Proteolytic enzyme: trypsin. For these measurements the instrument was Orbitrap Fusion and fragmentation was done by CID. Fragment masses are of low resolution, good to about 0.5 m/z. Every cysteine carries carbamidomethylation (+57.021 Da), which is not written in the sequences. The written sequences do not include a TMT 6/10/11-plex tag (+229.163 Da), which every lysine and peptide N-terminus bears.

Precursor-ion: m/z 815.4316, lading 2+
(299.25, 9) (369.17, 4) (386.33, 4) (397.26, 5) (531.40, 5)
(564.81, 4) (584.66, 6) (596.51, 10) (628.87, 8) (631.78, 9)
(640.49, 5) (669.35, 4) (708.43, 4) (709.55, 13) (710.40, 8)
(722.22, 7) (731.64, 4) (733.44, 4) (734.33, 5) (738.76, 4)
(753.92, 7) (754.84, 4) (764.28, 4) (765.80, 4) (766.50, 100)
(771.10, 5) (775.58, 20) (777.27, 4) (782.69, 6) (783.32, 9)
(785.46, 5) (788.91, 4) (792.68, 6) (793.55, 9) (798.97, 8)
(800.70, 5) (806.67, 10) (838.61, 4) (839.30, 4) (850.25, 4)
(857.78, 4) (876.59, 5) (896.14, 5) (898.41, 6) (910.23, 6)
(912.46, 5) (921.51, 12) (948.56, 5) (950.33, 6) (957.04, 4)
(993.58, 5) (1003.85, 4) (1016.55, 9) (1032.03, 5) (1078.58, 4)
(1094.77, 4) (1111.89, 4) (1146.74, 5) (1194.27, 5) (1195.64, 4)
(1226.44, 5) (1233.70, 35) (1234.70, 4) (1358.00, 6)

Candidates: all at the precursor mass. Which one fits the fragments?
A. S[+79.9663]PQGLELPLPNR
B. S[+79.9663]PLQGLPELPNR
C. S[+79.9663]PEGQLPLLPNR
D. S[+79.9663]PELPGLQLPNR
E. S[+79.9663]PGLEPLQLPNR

Chosen: A (S[+79.9663]PQGLELPLPNR). Matched b and y ion counts: 8 for A, 5 for B, 6 for C, 4 for D and 5 for E.

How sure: very strong, 99%
Fragment ions: 386.33 [y3]; 397.26 [b1]; 596.51 [y5]; 709.55 [y6]; 710.40 [y6 iso1]; 766.50 [precursor-98^2+]; 775.58 [b5-17]; 792.68 [b5]; 806.67 [precursor-18^2+]; 838.61 [y7]; 921.51 [b6]; 1016.55 [b7-18]; 1146.74 [b9-98]; 1233.70 [y11]; 1234.70 [y11 iso1]; 1358.00 [b11-98]